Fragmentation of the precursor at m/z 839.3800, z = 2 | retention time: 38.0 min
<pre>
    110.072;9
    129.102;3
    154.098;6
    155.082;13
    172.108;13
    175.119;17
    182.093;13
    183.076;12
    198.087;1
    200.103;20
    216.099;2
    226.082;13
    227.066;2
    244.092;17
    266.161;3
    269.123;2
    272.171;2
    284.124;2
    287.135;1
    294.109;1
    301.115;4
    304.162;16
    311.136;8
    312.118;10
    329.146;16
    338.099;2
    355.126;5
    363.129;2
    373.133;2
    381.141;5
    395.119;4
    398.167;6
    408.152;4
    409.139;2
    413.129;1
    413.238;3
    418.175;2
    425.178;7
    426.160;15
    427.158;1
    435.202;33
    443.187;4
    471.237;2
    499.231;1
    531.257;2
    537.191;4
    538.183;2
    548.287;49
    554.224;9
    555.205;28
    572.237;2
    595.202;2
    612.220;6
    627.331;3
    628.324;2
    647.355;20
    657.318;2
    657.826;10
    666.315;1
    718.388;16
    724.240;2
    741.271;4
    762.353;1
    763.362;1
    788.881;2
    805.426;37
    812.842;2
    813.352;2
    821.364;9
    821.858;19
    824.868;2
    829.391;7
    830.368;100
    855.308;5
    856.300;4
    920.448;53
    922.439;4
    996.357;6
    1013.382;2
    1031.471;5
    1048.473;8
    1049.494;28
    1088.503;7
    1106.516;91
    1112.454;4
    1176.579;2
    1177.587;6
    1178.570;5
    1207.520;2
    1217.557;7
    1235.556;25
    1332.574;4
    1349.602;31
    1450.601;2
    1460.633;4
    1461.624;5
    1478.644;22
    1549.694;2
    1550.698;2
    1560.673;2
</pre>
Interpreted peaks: {"172.108": "a2", "175.119": "y1", "182.093": "b2-H2O", "183.076": "b2-NH3", "200.103": "b2", "216.099": "int EN-CO", "226.082": "int EN-H2O", "244.092": "int EN", "287.135": "y2-NH3", "301.115": "int NEG", "304.162": "y2", "311.136": "b3-H2O", "312.118": "b3-NH3", "329.146": "b3", "355.126": "int ENE-H2O", "373.133": "int ENE", "418.175": "y3-NH3", "425.178": "b4-H2O", "426.160": "b4-NH3", "435.202": "y3", "443.187": "b4", "531.257": "y4-NH3", "548.287": "y4", "554.224": "b5-H2O", "555.205": "b5-NH3", "572.237": "b5", "612.220": "b6-NH3", "647.355": "y5", "718.388": "y6", "741.271": "b7-NH3", "805.426": "y7", "830.368": "precursor-H2O++", "855.308": "b8-H2O", "856.300": "b8-NH3", "920.448": "y8", "1013.382": "b10-H2O", "1049.494": "y9", "1088.503": "y10-H2O", "1106.516": "y10", "1112.454": "b11-H2O", "1217.557": "y11-H2O", "1235.556": "y11", "1332.574": "y12-NH3", "1349.602": "y12", "1460.633": "y13-H2O", "1461.624": "y13-NH3", "1478.644": "y13", "1549.694": "y14", "1550.698": "y14 13C"}
Match: QAENEGEDSAVLMER, 90%
PTMs: none
Theoretical neutral mass: 1676.7312 Da
Error: +8.5 ppm
Share of listed intensity explained: 81%
Residues the ladder does not order: none

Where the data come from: The sample was obtained from Homo sapiens. Peptides were fragmented with HCD.